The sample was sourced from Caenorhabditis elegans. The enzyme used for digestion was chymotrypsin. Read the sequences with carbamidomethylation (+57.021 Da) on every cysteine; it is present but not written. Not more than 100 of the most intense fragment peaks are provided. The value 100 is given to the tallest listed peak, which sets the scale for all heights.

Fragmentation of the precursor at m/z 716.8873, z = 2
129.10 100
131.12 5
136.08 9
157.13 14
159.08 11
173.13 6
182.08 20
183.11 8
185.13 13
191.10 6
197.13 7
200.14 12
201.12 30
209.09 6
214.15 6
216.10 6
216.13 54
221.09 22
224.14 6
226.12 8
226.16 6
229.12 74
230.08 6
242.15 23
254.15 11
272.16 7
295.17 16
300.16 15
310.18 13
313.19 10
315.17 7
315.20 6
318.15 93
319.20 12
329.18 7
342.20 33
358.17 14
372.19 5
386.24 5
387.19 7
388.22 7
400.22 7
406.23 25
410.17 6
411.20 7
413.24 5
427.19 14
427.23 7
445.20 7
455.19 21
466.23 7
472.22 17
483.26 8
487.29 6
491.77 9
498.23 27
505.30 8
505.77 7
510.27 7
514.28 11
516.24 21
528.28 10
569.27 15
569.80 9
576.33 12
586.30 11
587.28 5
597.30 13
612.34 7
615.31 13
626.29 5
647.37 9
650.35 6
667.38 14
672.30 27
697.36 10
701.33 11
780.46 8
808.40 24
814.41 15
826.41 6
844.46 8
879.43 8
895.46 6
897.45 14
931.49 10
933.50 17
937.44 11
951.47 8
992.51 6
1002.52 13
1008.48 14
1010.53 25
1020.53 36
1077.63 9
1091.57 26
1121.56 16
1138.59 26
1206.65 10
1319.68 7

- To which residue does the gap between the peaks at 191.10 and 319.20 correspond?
  The step is 128.10; lysine (K) has residue mass 128.09 and matches it.

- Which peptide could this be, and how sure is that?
  IDLASGGTAAAVSKTA
Probability: 99%
Alternative assignments: none found

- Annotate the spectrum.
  {"y2": 191.10, "a2": 201.12, "int ASG": 216.10, "b2": 229.12, "int AAV": 242.15, "int LAS-H2O": 254.15, "int LAS": 272.16, "int DLA": 300.16, "int AAAV": 313.19, "int TAAA": 315.17, "int VSK": 315.20, "y3": 319.20, "int LASG": 329.18, "b3": 342.20, "int AVSK": 386.24, "int DLAS": 387.19, "y4-H2O": 388.22, "y4": 406.23, "b4": 413.24, "y5-H2O": 487.29, "y5": 505.30, "y6": 576.33, "y7": 647.37, "y11": 933.50, "y12-H2O": 1002.52, "y12": 1020.53, "y13": 1091.57, "y15": 1319.68}

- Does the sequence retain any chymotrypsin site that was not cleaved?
  Missed cleavages: 1; C-terminal to L3.

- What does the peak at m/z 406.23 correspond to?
  The signal at m/z 406.23 is annotated y4: the last 4 residues (SKTA), charge 1+.

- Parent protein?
  ADP/ATP translocase (ant-1.4, G5EFU2), residues 27 to 42; it is shared, with other genes numbering 3.

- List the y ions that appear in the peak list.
  y2, y3, y4, y5, y6, y7, y11, y12, y13 and y15.